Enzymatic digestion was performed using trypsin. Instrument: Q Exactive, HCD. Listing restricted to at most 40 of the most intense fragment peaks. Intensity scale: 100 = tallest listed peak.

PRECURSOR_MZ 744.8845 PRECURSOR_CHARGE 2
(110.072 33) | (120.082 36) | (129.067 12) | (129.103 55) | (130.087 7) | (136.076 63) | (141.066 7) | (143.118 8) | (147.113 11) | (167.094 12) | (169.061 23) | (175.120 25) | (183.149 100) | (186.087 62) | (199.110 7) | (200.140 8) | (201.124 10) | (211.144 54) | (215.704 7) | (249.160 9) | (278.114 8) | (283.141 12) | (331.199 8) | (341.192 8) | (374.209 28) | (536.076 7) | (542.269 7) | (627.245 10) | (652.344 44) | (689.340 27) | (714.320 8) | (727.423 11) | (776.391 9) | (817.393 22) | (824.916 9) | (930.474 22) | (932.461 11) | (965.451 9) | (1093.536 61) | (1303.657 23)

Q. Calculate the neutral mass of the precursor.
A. 1487.754 Da = 2 × (m/z − 1.00728).

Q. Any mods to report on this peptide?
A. Yes, carbamidomethylation on H11.

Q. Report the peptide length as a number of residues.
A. A total of 12 residues.

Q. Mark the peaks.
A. 147.113: y1, 341.192: y2, 542.269: y4, 689.340: y5, 817.393: y6, 930.474: y7, 1093.536: y8, 1303.657: y10, 652.344: y10(2+), 186.087: b2, 283.141: b3, 129.103: y1-18, 130.087: y1-17, 169.061: b2-17, 183.149: int. PI-28, 211.144: int. PI, 374.209: int. PIY, 110.072: Imm-H, 120.082: Imm-F, 136.076: Imm-Y

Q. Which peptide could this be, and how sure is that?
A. GQPIYIQFSNH[+57.0215]K [high, 90%]

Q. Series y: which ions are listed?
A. y1, y2, y4, y5, y6, y7, y8 and y10.

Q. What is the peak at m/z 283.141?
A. The peak at m/z 283.141 is the ion b3, which here means the first 3 residues (GQP), charge 1+.

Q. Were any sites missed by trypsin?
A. Missed sites: 0.

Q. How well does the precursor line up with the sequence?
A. Error in ppm: +1.6 (calculated m/z 744.8833).